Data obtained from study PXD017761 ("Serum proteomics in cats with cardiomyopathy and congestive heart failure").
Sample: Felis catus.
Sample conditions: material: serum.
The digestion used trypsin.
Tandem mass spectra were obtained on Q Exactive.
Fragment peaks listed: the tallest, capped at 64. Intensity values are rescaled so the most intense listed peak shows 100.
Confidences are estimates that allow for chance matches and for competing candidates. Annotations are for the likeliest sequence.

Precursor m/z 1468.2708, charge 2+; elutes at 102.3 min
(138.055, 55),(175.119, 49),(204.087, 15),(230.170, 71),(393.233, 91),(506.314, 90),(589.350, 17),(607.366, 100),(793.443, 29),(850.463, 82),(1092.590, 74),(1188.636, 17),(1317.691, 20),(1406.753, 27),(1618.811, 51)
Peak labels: y1 at 175.119, y10 at 1092.590, y13 at 1406.753, y15 at 1618.811, b1 at 393.233, b2 at 506.314, b3 at 607.366, b4 at 793.443, b5 at 850.463, b8 at 1188.636, b9 at 1317.691, b3-H2O at 589.350, cleaved tag at 230.170
Interpretation: [+229.1629]-YLTWGPLQEPDQSVPTFATTSVLR, fairly confident, 90%
Modifications: a TMT 6/10/11-plex tag on the N-terminus
Chemical formula: C132[13C]4H208N31[15N]O40
Calculated mass: 2934.5330 Da
Precursor mass error: -2.0 ppm
Matched intensity: 91%
Bonds covered: 10 of 23
Neutral mass: 2934.527 Da
Order taken from the database: P6-Q8, P10-D11, Q12-V14, P15-L23